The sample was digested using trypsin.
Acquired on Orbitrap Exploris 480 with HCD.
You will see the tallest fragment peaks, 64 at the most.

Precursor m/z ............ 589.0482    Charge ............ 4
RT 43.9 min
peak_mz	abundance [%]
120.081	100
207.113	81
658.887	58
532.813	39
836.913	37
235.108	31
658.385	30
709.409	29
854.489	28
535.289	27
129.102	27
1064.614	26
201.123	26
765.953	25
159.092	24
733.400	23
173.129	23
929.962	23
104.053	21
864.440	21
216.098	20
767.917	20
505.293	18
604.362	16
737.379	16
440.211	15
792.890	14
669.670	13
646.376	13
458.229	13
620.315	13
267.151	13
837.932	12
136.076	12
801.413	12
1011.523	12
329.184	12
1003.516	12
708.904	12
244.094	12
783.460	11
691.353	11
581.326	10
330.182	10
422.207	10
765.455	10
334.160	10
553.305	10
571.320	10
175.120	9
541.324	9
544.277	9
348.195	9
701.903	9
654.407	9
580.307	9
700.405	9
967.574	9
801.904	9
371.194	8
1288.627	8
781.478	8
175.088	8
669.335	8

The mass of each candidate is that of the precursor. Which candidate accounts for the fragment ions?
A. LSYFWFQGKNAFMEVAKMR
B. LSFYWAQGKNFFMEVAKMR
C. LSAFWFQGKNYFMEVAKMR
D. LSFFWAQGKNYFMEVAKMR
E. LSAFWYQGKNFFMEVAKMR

Candidate D, LSFFWAQGKNYFMEVAKMR. Matched fragment ions of the b and y series: 8 for A, 9 for B, 10 for C, 15 for D and 7 for E.

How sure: very strong
Fragment ions:
104.053 → imm. M
120.081 → imm. F
136.076 → imm. Y
159.092 → imm. W
173.129 → a(2)
175.120 → y(1)
201.123 → b(2)
330.182 → b(3)-H2O
348.195 → b(3)
505.293 → y(4)
604.362 → y(5)
620.315 → y(15)+++
669.335 → y(16)+++
669.670 → y(16)+++ 13C
733.400 → y(6)
737.379 → y(12)++
792.890 → y(13)-NH3++
801.413 → y(13)++
836.913 → y(14)++
864.440 → y(7)
929.962 → y(15)++
1011.523 → y(8)
1288.627 → y(10)
Further peaks fit a co-eluting peptide: SQLSQFMDQINPLAELTHKR [z=4] - b(2) 216.098, b(3) 329.184, y(4) 541.324, b(5) 544.277, y(5) 654.407, y(7) 854.489, y(8) 967.574